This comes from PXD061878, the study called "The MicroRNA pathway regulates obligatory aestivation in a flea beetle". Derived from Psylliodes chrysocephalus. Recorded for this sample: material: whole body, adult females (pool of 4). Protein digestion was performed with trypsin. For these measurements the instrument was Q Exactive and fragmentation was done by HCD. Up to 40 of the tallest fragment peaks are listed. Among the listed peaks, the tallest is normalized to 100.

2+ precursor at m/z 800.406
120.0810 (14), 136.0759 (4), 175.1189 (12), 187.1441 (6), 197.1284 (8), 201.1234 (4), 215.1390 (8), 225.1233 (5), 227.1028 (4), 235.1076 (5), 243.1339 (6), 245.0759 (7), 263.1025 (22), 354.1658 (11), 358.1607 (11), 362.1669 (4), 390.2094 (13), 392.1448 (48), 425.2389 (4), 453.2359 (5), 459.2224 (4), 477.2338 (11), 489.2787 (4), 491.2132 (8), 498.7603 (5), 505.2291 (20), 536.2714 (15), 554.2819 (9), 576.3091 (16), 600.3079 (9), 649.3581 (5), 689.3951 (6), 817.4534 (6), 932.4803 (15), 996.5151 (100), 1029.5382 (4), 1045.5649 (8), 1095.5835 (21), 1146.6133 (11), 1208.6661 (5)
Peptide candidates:
- FDEIVPVSLFYDR (confidence 90%)
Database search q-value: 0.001 | Source protein: Carboxylic ester hydrolase (PSYICH_LOCUS3523, A0A9P0CM68) | Residues: 364-376 | Taxon: Psylliodes chrysocephalus | Observed mass: 1598.797 Da
Fragment annotation:
| m/z | ion |
|---|---|
| 175.1189 | y1 |
| 996.5151 | y8 |
| 498.7603 | y8^2+ |
| 1095.5835 | y9 |
| 1208.6661 | y10 |
| 263.1025 | b2 |
| 392.1448 | b3 |
| 505.2291 | b4 |
| 235.1076 | a2 |
| 477.2338 | a4 |
| 197.1284 | int. VP |
| 201.1234 | int. SL |
| 215.1390 | int. EI-CO |
| 225.1233 | int. EI-H2O |
| 243.1339 | int. EI |
| 245.0759 | int. DE |
| 358.1607 | int. DEI |
| 120.0810 | Imm-F |
| 136.0759 | Imm-Y |